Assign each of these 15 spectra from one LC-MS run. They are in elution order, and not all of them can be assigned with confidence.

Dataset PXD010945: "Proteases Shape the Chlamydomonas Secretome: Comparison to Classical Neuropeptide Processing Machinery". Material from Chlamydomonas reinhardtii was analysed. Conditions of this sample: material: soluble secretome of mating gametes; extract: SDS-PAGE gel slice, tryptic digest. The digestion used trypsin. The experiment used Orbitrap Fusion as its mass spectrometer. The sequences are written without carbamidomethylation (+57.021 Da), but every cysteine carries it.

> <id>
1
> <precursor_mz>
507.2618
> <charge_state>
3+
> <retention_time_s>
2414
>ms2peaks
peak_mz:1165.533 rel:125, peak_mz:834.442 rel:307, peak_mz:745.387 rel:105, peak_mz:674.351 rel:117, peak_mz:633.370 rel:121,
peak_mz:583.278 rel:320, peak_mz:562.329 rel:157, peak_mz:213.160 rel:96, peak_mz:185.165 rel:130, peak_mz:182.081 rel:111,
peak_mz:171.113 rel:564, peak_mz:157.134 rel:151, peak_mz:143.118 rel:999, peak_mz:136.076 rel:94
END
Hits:
1. GILASDESNATTGKR - probable
Monoisotopic mass: 1518.7638 Da; From protein: Fructose-bisphosphate aldolase (CHLRE_01g006950v5, A8JCY4); Residues the ladder does not order: G1-I2, L3-A4, S5-E7, S8-N9, T11-R15
What each peak is: 143.118: a(2); 171.113: b(2); 562.329: y(5); 583.278: y(11)²⁺; 633.370: y(6); 834.442: y(8); 1165.533: y(11)

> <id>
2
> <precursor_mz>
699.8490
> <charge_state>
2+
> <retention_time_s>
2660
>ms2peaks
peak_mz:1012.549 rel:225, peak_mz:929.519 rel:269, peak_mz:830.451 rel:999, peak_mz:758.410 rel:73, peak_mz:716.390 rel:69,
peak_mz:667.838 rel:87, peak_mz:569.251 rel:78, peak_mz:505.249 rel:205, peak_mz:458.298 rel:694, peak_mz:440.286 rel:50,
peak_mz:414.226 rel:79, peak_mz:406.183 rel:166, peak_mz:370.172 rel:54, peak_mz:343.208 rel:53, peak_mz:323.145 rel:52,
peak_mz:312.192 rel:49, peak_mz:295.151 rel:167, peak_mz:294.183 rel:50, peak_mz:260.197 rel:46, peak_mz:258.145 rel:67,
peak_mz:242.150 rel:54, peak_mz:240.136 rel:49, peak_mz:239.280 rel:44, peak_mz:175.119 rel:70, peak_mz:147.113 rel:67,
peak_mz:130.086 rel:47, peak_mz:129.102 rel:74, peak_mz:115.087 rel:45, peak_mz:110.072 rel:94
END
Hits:
1. GAGHM(ox)VPYVQPAR - probable
Monoisotopic mass: 1397.6874 Da; From protein: Carboxypeptidase (CHLRE_09g414800v5, A0A2K3DFV8); Residues the ladder does not order: G1-H4, P7-Q10, P11-A12
What each peak is: 110.072: Imm-H; 175.119: y(1); 295.151: a(4); 323.145: b(4); 343.208: y(3); 406.183: b(8)-H2O²⁺; 505.249: b(6)-CH4SO; 569.251: b(6); 830.451: y(7); 929.519: y(8)

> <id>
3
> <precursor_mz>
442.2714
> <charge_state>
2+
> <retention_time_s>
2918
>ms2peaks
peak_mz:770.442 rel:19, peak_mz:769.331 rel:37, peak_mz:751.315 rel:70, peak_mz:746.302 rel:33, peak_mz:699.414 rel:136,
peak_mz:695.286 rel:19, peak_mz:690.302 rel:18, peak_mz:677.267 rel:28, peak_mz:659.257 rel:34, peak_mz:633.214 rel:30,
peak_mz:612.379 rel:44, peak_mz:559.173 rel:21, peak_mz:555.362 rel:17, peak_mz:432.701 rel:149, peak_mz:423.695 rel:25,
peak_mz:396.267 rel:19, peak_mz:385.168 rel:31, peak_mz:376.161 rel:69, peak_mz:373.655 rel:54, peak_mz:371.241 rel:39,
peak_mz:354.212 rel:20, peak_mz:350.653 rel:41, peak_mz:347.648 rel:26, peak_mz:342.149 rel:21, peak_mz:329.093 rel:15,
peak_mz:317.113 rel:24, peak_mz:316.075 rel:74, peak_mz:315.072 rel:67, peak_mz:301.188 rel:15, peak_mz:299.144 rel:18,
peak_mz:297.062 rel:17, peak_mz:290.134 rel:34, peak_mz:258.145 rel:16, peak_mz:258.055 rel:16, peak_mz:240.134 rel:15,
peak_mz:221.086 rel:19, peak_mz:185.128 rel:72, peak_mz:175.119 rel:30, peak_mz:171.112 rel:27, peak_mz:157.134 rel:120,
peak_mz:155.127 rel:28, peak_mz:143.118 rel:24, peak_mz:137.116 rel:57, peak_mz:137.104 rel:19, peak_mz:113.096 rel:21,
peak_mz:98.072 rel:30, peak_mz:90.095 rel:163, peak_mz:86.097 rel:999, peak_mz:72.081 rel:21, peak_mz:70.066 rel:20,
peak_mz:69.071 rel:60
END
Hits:
1. LASGIAPVR - secure
Monoisotopic mass: 882.5287 Da; From protein: Amidohydrolase-related domain-containing protein (CHLRE_16g679150v5, A8J3T4); Residues the ladder does not order: I5-A6, P7-V8
What each peak is: 70.066: Imm-P; 72.081: Imm-V; 86.097: Imm-L/I; 143.118: internal-GI-CO; 157.134: a(2); 171.112: internal-GI; 175.119: y(1); 185.128: b(2); 240.134: internal-SGI-H2O; 258.145: internal-SGI; 354.212: y(3)-NH3; 371.241: y(3); 555.362: y(5); 612.379: y(6); 699.414: y(7); 770.442: y(8)

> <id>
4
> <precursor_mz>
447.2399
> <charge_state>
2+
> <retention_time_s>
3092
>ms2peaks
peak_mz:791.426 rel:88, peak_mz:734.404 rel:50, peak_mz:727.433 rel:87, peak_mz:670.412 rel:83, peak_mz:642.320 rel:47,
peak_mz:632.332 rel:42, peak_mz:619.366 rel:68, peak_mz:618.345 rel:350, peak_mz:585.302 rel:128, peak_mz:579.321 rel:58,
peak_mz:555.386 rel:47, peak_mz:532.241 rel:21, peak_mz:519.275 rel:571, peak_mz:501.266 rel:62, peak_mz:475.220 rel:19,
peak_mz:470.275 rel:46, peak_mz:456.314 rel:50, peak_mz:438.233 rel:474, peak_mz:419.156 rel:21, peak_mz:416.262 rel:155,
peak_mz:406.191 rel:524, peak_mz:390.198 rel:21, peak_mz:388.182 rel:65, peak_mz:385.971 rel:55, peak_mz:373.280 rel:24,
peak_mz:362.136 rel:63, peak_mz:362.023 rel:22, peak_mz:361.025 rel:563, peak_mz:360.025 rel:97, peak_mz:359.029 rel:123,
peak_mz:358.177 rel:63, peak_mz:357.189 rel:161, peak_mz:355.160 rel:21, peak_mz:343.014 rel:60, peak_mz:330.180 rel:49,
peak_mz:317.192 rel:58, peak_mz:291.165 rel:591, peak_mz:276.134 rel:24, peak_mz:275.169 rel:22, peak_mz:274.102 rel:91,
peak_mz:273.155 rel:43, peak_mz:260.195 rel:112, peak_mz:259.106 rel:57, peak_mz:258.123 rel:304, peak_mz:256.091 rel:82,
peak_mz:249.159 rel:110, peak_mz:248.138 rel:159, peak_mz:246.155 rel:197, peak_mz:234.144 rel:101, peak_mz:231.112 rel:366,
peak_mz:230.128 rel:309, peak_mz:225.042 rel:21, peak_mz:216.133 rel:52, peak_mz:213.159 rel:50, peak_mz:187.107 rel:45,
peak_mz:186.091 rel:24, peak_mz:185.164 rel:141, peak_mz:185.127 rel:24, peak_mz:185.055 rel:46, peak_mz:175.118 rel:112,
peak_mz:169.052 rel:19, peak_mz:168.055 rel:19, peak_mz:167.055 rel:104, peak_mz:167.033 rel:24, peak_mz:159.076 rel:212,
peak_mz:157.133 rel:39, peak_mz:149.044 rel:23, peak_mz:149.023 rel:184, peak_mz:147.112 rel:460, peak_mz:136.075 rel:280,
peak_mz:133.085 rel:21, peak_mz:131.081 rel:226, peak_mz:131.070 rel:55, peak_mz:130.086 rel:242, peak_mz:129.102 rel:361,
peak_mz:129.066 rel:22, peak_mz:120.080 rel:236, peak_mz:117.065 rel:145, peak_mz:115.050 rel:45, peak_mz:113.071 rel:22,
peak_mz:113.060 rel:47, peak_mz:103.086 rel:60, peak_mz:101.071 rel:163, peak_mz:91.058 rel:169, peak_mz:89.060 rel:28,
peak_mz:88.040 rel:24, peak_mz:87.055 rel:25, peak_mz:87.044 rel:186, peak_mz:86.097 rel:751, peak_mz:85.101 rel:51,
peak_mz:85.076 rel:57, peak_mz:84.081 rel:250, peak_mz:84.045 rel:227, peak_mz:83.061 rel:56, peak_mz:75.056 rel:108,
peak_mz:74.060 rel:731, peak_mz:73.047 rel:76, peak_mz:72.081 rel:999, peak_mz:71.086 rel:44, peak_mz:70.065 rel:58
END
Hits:
1. QFVIDGSK - secure
Monoisotopic mass: 892.4654 Da; From protein: Peptidase M24 domain-containing protein (CHLRE_13g604650v5, A8JAW4); Residues the ladder does not order: Q1-F2
What each peak is: 72.081: Imm-V; 84.045: Imm-Q-NH3; 84.081: Imm-K-NH3; 86.097: Imm-L/I; 88.040: Imm-D; 101.071: a(1); 120.080: Imm-F; 129.102: y(1)-H2O; 130.086: y(1)-NH3; 147.112: y(1); 185.164: internal-VI-CO; 213.159: internal-VI; 216.133: y(2)-H2O; 234.144: y(2); 248.138: a(2); 258.123: b(2)-H2O; 259.106: b(2)-NH3; 273.155: y(3)-H2O; 276.134: b(2); 291.165: y(3); 357.189: b(3)-H2O; 358.177: b(3)-NH3; 388.182: y(4)-H2O; 406.191: y(4); 438.233: parent-H2O²⁺; 470.275: b(4)-H2O; 501.266: y(5)-H2O; 519.275: y(5); 585.302: b(5)-H2O; 618.345: y(6); 642.320: b(6)-H2O

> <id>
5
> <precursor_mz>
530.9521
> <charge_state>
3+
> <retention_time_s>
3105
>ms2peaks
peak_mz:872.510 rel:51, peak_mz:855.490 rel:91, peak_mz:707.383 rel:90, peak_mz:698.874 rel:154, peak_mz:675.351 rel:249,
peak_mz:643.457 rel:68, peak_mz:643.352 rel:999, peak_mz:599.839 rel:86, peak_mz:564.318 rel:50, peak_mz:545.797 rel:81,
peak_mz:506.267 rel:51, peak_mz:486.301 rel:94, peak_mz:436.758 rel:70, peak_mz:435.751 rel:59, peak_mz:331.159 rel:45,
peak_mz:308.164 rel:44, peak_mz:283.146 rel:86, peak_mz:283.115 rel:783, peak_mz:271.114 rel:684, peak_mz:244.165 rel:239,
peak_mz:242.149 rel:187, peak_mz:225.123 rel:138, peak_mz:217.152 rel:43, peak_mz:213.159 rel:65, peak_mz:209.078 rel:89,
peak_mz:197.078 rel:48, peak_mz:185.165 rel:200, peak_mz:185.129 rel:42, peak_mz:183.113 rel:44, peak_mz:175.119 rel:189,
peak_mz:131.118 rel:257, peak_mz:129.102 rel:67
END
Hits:
1. LQSATAM(ox)PLRPAYR - probable
Monoisotopic mass: 1589.8348 Da; From protein: indole-3-glycerol-phosphate synthase (CHLRE_13g575800v5, A0A2K3D004); Residues the ladder does not order: L1-Q2, S3-T5, A6-M7, P8-R10, P11-Y13
What each peak is: 175.119: y(1); 225.123: b(2)-NH3; 242.149: b(2); 331.159: internal-SATA; 436.758: y(7)²⁺; 506.267: y(4); 545.797: y(9)²⁺; 643.352: y(12)-CH4SO²⁺; 675.351: y(12)²⁺; 855.490: y(7)-NH3; 872.510: y(7)

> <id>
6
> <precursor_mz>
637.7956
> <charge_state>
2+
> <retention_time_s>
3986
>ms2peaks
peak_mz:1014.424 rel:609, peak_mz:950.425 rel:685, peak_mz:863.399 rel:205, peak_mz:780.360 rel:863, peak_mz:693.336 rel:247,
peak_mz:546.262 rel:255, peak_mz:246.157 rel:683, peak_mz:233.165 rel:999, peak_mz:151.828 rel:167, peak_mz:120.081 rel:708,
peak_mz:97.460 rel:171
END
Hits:
1. IFSM(ox)SFGQDAR - secure
Monoisotopic mass: 1273.5761 Da; From protein: Subtilase-like serine protease (VLE, A9ZNH0); Residues the ladder does not order: I1-F2, S3-M4, G7-D9, A10-R11
What each peak is: 120.081: Imm-F; 233.165: a(2); 246.157: y(2); 546.262: y(5); 693.336: y(6); 780.360: y(7); 863.399: y(8)-CH4SO; 950.425: y(9)-CH4SO; 1014.424: y(9)

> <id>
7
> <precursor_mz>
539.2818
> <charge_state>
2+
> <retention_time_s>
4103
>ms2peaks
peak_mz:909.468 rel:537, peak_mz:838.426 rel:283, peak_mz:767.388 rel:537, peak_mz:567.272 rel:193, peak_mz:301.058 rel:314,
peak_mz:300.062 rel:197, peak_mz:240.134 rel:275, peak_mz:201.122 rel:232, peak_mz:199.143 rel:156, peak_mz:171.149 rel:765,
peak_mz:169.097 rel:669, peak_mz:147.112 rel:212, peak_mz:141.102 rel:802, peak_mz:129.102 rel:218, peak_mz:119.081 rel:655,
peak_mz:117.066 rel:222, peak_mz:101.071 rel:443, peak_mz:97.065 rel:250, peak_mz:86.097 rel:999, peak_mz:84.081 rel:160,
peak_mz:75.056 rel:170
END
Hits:
1. APAASLADSFK - secure
Monoisotopic mass: 1076.5502 Da; From protein: Aconitate hydratase, mitochondrial (CHLRE_01g042750v5, A0A2K3E7I5); Residues the ladder does not order: A1-P2, S5-L6, A7-F10
What each peak is: 84.081: Imm-K-NH3; 86.097: Imm-L/I; 129.102: y(1)-H2O; 141.102: a(2); 147.112: y(1); 169.097: b(2); 201.122: internal-SL; 240.134: b(3); 567.272: y(5); 767.388: y(7); 838.426: y(8); 909.468: y(9)

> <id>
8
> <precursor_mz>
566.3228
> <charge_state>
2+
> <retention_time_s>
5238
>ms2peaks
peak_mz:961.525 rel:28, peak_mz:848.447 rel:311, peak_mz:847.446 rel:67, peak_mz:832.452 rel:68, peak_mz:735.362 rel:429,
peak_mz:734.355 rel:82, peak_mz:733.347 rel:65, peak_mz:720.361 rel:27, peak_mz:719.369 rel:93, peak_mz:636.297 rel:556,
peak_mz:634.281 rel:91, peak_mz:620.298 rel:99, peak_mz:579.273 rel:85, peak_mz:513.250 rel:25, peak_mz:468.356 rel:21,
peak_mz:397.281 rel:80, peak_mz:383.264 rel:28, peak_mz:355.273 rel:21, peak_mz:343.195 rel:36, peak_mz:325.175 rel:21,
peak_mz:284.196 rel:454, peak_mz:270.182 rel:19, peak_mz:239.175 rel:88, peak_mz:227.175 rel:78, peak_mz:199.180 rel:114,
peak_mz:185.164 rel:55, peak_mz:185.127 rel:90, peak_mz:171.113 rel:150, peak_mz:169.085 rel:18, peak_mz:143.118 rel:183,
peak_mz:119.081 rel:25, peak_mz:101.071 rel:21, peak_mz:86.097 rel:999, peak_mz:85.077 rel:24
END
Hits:
1. VALLEQSLMK - favoured
What each peak is: 86.097: Imm-L/I; 101.071: Imm-Q; 143.118: a(2); 171.113: b(2); 185.127: internal-AL; 199.180: internal-LL-CO; 227.175: internal-LL; 284.196: b(3); 397.281: b(4); 735.362: y(6); 848.447: y(7); 961.525: y(8)

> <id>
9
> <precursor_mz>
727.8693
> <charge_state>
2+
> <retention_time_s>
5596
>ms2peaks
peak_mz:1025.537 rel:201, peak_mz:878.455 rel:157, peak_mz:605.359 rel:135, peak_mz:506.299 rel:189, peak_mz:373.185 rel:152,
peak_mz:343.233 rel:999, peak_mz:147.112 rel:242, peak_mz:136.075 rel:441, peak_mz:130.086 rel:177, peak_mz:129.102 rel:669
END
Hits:
1. ADDKFSWVYPVK - probable
Monoisotopic mass: 1453.7242 Da; From protein: Branched-chain-amino-acid aminotransferase (CHLRE_05g245900v5, A0A2K3DS60); Residues the ladder does not order: A1-K4, F5-W7, P10-V11
What each peak is: 129.102: y(1)-H2O; 130.086: y(1)-NH3; 136.075: Imm-Y; 147.112: y(1); 343.233: y(3); 373.185: internal-SWV; 506.299: y(4); 605.359: y(5); 1025.537: y(8)

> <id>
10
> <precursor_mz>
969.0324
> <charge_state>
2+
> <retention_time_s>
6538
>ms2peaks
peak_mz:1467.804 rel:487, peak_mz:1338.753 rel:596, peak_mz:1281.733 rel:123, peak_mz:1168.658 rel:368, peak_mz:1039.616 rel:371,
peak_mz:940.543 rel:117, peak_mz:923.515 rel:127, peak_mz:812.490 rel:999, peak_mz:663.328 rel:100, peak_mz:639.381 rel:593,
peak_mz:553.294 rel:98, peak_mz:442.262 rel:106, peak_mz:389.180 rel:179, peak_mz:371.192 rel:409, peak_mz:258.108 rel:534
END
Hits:
1. GAELVEGLEVQPGEAVVIK - secure
Monoisotopic mass: 1936.0517 Da; From protein: Isochorismatase-like domain-containing protein (CHLRE_16g674650v5, A8J3J7); Residues the ladder does not order: G1-E3, P12-K19
What each peak is: 258.108: b(3); 371.192: b(4); 553.294: internal-PGEAVV; 812.490: y(8); 923.515: y(9)-NH3; 940.543: y(9); 1039.616: y(10); 1168.658: y(11); 1281.733: y(12); 1338.753: y(13); 1467.804: y(14)

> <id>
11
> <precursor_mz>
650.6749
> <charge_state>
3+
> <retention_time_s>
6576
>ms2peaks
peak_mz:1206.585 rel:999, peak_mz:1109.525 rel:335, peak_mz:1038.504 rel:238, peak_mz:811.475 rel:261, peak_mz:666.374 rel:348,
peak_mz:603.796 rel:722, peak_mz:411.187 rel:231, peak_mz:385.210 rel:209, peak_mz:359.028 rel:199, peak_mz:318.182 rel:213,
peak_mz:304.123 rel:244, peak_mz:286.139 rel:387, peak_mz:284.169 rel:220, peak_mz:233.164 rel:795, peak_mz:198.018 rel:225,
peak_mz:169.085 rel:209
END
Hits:
1. LFGVEVVPADGEAPVWHK - probable
Monoisotopic mass: 1949.0047 Da; From protein: oligopeptidase A (CHLRE_13g572900v5, A0A2K3CZT0); Residues the ladder does not order: L1-G3, V4-V7, D10-A13, P14-W16, H17-K18
What each peak is: 233.164: a(2); 284.169: y(2); 286.139: internal-GVE; 318.182: b(3); 603.796: y(11)²⁺; 666.374: y(5); 1038.504: y(9); 1109.525: y(10); 1206.585: y(11)

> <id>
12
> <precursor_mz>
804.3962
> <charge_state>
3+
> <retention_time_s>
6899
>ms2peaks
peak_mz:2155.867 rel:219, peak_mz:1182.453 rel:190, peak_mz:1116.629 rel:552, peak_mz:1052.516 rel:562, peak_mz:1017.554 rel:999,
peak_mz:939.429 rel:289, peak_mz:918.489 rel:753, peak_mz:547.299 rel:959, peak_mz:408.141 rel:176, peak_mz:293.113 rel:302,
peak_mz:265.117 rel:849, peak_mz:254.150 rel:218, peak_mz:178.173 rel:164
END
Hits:
1. YEDNFDAVNNLVVIAQDTDKK - probable
Monoisotopic mass: 2410.1652 Da; From protein: Oxygen-evolving enhancer protein 2, chloroplastic (PSBP, P11471); Residues the ladder does not order: Y1-E2, N4-N10, I14-K21
What each peak is: 265.117: a(2); 293.113: b(2); 408.141: b(3); 918.489: y(8); 1017.554: y(9); 1116.629: y(10); 1182.453: b(10)

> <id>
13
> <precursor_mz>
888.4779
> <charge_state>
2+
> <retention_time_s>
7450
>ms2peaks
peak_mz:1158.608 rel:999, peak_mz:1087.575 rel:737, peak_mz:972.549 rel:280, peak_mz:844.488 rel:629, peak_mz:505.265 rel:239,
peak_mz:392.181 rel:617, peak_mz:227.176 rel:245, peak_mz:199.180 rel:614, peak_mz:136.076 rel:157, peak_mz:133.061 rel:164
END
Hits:
1. LIYDLADQGGEILSLR - probable
Monoisotopic mass: 1774.9465 Da; From protein: Aminoacyl-transfer RNA synthetases class-II family profile domain-containing protein (CHLRE_02g142352v5, A0A2K3E417); Residues the ladder does not order: Y3-D4, G9-R16
What each peak is: 136.076: Imm-Y; 199.180: a(2); 227.176: b(2); 392.181: internal-IYD; 505.265: b(4); 844.488: y(8); 972.549: y(9); 1087.575: y(10); 1158.608: y(11)

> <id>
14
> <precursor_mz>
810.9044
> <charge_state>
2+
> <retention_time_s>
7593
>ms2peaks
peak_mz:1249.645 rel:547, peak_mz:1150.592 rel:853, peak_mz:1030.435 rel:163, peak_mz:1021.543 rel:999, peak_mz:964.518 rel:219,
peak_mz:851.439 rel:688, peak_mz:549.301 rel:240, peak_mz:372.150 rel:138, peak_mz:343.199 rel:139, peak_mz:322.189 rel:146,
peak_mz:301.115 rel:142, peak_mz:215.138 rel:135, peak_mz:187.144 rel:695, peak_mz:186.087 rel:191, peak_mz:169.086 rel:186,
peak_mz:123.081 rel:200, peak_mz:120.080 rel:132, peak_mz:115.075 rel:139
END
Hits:
1. ADGQVEGITWELFR - probable
Monoisotopic mass: 1619.7944 Da; From protein: Uncharacterized protein (CHLRE_05g240850v5, A8J841); Residues the ladder does not order: A1-Q4, T9-L12, F13-R14
What each peak is: 120.080: Imm-F; 186.087: internal-GQ; 187.144: internal-IT-CO; 215.138: internal-IT; 301.115: internal-DGQ; 322.189: y(2); 372.150: b(4); 851.439: y(6); 964.518: y(7); 1021.543: y(8); 1150.592: y(9); 1249.645: y(10)

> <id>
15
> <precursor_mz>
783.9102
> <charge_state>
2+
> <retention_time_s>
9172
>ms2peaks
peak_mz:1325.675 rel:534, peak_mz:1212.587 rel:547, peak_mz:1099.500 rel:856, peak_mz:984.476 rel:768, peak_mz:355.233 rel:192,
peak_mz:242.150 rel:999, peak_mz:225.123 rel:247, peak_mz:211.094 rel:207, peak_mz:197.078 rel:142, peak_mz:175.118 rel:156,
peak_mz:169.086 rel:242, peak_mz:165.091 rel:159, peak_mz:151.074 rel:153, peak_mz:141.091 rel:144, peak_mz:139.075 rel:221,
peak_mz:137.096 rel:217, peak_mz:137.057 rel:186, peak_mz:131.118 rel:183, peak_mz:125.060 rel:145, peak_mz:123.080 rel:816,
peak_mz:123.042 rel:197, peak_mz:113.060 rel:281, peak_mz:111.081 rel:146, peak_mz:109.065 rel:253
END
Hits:
1. LQLLDGFLSEFER - probable
Monoisotopic mass: 1565.8090 Da; From protein: Peptidase M16C associated domain-containing protein (CHLRE_01g020918v5, A0A2K3E651); Residues the ladder does not order: L1-Q2, G6-E12
What each peak is: 175.118: y(1); 225.123: b(2)-NH3; 242.150: b(2); 355.233: b(3); 984.476: y(8); 1099.500: y(9); 1212.587: y(10); 1325.675: y(11)